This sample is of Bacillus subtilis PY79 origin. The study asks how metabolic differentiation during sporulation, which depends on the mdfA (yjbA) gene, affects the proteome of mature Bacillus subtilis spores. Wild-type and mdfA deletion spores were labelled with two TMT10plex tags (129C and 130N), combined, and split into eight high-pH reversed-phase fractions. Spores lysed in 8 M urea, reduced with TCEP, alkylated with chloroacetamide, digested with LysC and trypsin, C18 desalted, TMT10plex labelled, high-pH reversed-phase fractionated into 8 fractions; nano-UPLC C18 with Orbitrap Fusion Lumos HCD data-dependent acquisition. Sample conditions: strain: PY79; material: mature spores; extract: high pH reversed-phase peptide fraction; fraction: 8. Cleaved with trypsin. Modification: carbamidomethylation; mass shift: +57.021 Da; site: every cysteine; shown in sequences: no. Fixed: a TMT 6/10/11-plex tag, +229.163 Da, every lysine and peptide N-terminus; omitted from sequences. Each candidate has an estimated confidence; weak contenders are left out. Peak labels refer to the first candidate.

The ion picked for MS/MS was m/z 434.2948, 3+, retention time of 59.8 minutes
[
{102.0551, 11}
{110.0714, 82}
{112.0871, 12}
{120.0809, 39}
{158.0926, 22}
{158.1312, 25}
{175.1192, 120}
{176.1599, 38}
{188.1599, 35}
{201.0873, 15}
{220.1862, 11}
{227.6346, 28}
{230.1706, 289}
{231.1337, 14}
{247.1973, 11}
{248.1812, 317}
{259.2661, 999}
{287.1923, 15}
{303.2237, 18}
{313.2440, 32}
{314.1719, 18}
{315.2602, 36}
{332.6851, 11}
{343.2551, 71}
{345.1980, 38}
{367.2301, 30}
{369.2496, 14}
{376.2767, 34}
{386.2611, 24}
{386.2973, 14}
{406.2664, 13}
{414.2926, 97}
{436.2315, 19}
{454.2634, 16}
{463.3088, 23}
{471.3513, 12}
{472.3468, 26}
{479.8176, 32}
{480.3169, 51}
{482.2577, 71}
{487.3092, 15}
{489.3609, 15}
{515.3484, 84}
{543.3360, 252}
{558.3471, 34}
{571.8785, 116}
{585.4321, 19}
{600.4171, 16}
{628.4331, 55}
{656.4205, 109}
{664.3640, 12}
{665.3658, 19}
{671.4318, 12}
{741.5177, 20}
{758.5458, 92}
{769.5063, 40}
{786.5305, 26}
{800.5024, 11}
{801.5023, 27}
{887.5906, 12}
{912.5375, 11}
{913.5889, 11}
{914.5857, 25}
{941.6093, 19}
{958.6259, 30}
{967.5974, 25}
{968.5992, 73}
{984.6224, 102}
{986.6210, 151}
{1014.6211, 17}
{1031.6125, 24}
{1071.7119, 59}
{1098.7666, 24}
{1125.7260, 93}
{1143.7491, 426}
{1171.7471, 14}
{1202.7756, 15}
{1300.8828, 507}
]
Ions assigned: 175.1192 -> y1 +R, 758.5458 -> y4 +ILK, 887.5906 -> y5 +E, 958.6259 -> y6 +A, 479.8176 -> y6^2+, 343.2551 -> b1 +I, 414.2926 -> b2 +A, 543.3360 -> b3 +E, 656.4205 -> b4 +I, 769.5063 -> b5 +L, 158.0926 -> y1-NH3, 628.4331 -> y3-NH3, 741.5177 -> y4-NH3, 941.6093 -> y6-NH3, 315.2602 -> a1, 386.2973 -> a2, 1300.8828 -> precursor, 314.1719 -> int AEI, 102.0551 -> E immonium, 112.0871 -> R-NH3 immonium, 230.1706 -> intact tag
Best hit: IAEILKR - 0.65; LAELLKR - 0.35
I/L variants: identical fragment masses.
Precursor neutral mass: 1299.863 Da